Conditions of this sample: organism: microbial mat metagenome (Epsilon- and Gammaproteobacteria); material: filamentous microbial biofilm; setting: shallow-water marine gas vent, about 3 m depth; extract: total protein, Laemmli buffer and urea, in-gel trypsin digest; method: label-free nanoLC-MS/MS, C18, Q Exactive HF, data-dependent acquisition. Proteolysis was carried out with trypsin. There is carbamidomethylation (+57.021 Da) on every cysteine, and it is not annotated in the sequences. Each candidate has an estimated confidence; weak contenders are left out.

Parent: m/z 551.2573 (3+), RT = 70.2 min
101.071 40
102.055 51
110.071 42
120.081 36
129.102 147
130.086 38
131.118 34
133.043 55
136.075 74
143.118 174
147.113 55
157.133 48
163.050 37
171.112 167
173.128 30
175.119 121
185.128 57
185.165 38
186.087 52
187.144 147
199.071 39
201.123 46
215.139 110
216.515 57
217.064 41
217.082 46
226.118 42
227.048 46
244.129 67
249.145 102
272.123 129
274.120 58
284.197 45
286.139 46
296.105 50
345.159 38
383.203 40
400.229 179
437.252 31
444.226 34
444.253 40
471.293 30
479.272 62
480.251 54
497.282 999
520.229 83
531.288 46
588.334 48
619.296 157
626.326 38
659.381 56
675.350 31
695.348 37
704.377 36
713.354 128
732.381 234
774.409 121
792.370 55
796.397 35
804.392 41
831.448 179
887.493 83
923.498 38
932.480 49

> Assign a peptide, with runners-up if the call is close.
VALCYGQM[Oxidation]SEPPGAR (confidence 99%)

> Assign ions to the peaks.
- 101.071: imm. Q
- 102.055: imm. E
- 133.043: imm. C(cam)
- 136.075: imm. Y
- 143.118: a2
- 157.133: int. AL-CO
- 171.112: b2
- 175.119: y1
- 185.128: int. AL
- 186.087: int. GQ
- 199.071: int. SE-H2O
- 217.082: int. SE
- 226.118: int. PGA
- 249.145: y5²⁺
- 274.120: int. LC
- 284.197: b3
- 345.159: int. ALC
- 383.203: y4-NH3
- 400.229: y4
- 444.226: b4
- 480.251: y5-NH3
- 497.282: y5
- 626.326: y6
- 695.348: y7-H2O
- 713.354: y7
- 792.370: b7
- 796.397: y8-CH4SO